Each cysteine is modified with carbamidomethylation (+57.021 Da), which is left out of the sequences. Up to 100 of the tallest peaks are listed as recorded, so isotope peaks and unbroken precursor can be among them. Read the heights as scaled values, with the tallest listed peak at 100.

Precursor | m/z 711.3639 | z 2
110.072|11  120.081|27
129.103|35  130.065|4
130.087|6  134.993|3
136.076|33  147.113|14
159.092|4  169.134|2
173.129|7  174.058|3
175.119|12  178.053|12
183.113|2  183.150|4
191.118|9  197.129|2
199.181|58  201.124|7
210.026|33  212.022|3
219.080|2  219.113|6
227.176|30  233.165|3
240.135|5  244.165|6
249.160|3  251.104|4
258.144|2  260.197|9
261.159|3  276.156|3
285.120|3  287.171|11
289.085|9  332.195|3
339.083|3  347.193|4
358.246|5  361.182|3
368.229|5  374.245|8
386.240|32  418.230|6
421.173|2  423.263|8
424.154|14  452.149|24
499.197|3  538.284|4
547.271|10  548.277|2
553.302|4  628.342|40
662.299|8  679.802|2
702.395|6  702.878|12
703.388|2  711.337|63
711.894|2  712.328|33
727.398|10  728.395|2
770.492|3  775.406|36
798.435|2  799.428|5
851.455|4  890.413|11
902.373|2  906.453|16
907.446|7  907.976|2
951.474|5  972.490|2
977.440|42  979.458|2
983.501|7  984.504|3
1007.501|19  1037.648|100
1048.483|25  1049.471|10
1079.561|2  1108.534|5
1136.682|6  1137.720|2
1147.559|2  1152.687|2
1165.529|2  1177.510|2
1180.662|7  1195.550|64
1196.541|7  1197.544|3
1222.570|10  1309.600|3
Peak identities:
ion	m/z
y1	147.11
y2	276.16
y3	347.19
y4	418.23
y5	547.27
y6	662.30
y8	890.41
y9	977.44
y10	1048.48
y11	1195.55
b2	227.18
b3	374.25
y1-H2O	129.10
y1-NH3	130.09
y2-H2O	258.14
a2	199.18
internal IFA	332.20
internal FASD	421.17
immonium F	120.08
y5 iso1	548.28
Putative IDs:
1. IIFASDLDEAAEK	confident, 99%
Theoretical neutral mass: 1420.7086 Da | Precursor error: +3.3 ppm | Share of listed intensity explained: 32% | Backbone bonds with an ion: 10 of 12 | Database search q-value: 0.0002 | Measured neutral mass: 1420.713 Da | Order taken from the database: D6-L7

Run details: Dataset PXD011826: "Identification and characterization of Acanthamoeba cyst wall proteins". The sample derives from Acanthamoeba castellanii str. Neff. Sample conditions: strain: Neff; material: purified mature cyst walls. Protein digestion was performed with trypsin.